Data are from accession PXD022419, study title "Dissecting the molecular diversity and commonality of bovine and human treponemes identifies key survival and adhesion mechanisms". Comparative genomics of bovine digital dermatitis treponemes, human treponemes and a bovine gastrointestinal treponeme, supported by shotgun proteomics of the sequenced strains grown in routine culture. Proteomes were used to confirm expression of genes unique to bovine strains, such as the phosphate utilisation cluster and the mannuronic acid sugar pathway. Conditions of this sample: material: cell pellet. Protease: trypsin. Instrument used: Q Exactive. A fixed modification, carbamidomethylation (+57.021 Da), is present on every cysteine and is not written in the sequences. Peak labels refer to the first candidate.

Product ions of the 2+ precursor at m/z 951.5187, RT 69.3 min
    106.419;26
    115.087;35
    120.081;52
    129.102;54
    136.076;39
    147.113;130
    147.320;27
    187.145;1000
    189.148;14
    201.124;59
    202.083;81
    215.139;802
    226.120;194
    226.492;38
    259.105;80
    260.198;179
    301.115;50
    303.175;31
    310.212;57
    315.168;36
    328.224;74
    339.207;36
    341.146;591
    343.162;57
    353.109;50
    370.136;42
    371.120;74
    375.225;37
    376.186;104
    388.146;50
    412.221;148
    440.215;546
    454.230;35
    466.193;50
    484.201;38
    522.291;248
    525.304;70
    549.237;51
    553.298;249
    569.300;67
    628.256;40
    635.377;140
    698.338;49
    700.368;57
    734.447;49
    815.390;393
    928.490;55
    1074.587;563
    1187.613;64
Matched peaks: y1 at 147.113 | y2 at 260.198 | y3 at 375.225 | y4 at 522.291 | y5 at 635.377 | y6 at 734.447 | y9 at 1074.587 | b2 at 215.139 | b3 at 328.224 | y1-18 at 129.102 | b3-18 at 310.212 | b6-17 at 569.300 | b7-17 at 698.338 | a2 at 187.145 | int(IS) at 201.124 | int(SN) at 202.083 | int(PQ) at 226.120 | int(SNG) at 259.105 | int(NGE) at 301.115 | int(ISN) at 315.168 | int(PQD) at 341.146 | int(QDV) at 343.162 | int(IFD) at 376.186 | int(SNGE) at 388.146 | int(PQDV) at 440.215 | int(IPQD) at 454.230 | int(PQDVI) at 553.298 | int(PQDVIF) at 700.368 | imm. F at 120.081
Matches: {"TLISNGEIPQDVIFDIK": "99%"}
Elemental formula: C86H140N20O28
Precursor mass error: +4.3 ppm
Intensity explained: 81%
Bond coverage: 9 of 16
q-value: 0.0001